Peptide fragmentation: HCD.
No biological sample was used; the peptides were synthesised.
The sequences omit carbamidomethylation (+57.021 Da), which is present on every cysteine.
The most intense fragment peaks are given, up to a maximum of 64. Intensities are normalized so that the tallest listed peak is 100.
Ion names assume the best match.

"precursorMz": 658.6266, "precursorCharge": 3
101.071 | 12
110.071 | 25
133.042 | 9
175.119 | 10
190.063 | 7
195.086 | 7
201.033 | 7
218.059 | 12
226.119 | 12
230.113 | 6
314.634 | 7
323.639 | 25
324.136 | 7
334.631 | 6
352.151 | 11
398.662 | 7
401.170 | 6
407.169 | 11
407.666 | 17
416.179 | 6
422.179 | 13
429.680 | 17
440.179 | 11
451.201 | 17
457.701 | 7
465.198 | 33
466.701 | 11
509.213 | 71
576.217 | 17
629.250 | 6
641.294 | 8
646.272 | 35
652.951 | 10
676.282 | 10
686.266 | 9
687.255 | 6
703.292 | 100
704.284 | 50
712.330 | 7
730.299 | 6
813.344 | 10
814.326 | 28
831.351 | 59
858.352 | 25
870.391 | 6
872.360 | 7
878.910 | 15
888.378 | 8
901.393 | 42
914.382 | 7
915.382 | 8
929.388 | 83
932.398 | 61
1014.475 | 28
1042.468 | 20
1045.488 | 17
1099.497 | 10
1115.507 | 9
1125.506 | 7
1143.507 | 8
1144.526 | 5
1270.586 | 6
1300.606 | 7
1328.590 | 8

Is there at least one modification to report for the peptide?
None to report.

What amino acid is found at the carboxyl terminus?
Arginine (R).

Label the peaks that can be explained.
175.12 = y1, 422.18 = y3, 509.21 = y4, 646.27 = y5, 323.64 = y5++, 703.29 = y6, 352.15 = y6++, 831.35 = y7, 416.18 = y7++, 932.40 = y8, 466.70 = y8++, 1045.49 = y9, 1270.59 = y12, 878.91 = y16++, 218.06 = b2, 576.22 = b5, 704.28 = b6, 401.17 = b7++, 858.35 = b8, 429.68 = b8++, 929.39 = b9, 465.20 = b9++, 1042.47 = b10, 1328.59 = b13, 629.25 = y5-NH3, 314.63 = y5-H2O++, 813.34 = y7-H2O, 814.33 = y7-NH3, 407.17 = y7-H2O++, 407.67 = y7-NH3++, 914.38 = y8-H2O, 915.38 = y8-NH3, 457.70 = y8-H2O++, 1099.50 = y10-NH3, 870.39 = y16-NH3++, 686.27 = b6-H2O, 687.26 = b6-NH3, 1125.51 = b11-H2O, 190.06 = a2, 676.28 = a6, 901.39 = a9, 1014.48 = a10, 1300.61 = a13, 652.95 = precursor-NH3+++, 195.09 = int. GH, 226.12 = int. QP, 230.11 = int. TQ, 101.07 = imm. Q, 110.07 = imm. H, 133.04 = imm. C(cam)

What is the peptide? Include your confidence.
GCSDRQPGALTQGHSCSR
Probability correct: 0.99
Competing matches: none

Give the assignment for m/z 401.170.
The ion b7++ gives the peak at m/z 401.170; it corresponds to the first 7 residues (GCSDRQP), charge 2+.

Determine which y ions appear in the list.
y1, y3, y4, y5, y6, y7, y8, y9, y12 and y16.

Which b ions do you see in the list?
b2, b5, b6, b7, b8, b9, b10 and b13.

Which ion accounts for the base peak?
At m/z 703.292 the ion is y6, which denotes the last 6 residues (GHSCSR), charge 1+.